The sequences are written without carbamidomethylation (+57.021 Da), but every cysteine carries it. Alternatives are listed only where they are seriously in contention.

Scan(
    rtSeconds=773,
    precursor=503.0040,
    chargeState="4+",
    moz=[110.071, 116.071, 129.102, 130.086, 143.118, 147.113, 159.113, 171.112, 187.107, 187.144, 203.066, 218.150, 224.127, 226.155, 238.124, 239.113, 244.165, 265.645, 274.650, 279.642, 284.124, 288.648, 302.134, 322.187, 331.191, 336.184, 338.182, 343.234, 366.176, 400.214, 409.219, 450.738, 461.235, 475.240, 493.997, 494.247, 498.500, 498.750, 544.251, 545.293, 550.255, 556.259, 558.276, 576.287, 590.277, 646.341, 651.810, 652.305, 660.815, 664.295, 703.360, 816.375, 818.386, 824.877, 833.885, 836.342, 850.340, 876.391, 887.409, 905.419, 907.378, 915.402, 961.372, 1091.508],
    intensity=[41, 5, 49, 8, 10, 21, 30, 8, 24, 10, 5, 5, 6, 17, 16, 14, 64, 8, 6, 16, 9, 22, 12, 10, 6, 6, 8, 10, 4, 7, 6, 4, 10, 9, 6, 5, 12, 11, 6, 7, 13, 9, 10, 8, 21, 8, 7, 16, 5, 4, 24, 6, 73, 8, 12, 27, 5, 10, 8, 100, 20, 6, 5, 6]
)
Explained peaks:
y1	147.113
y2	244.165
y3	343.234
y5	545.293
y6	646.341
y8	876.391
y12²⁺	660.815
b2	239.113
b3	338.182
b4	475.240
b4²⁺	238.124
b5	576.287
b5²⁺	288.648
b7²⁺	409.219
b15²⁺	833.885
b15³⁺	556.259
y1-H2O	129.102
y1-NH3	130.086
y2-H2O	226.155
y12-H2O²⁺	651.810
y12-NH3²⁺	652.305
b5-H2O	558.276
b5-H2O²⁺	279.642
b6-H2O²⁺	336.184
b7-H2O²⁺	400.214
b8-H2O²⁺	450.738
b15-H2O²⁺	824.877
precursor-H2O⁴⁺	498.500
precursor-NH3⁴⁺	498.750
internal SD	203.066
internal SDV-H2O	284.124
internal SDV	302.134
immonium H	110.071
Proposed sequence: HTVHTIQTSKDDTSDVPK (confidence 0.99)
Mods: none
Calculated monoisotopic mass: 2007.9861 Da
Share of listed intensity explained: 50%
Organism: Homo sapiens
Measured neutral mass: 2007.987 Da

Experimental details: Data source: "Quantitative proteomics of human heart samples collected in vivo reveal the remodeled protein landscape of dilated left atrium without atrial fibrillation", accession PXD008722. Sample species: Homo sapiens. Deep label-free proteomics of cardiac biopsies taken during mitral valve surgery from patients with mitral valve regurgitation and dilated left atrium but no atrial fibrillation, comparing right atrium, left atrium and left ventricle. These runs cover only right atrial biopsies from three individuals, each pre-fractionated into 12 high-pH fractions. Sample details: material: right atrium biopsy; clinical group: mitral valve regurgitation; fraction: 4. Protease: trypsin. The instrument in this experiment was Q Exactive; ions were fragmented by HCD.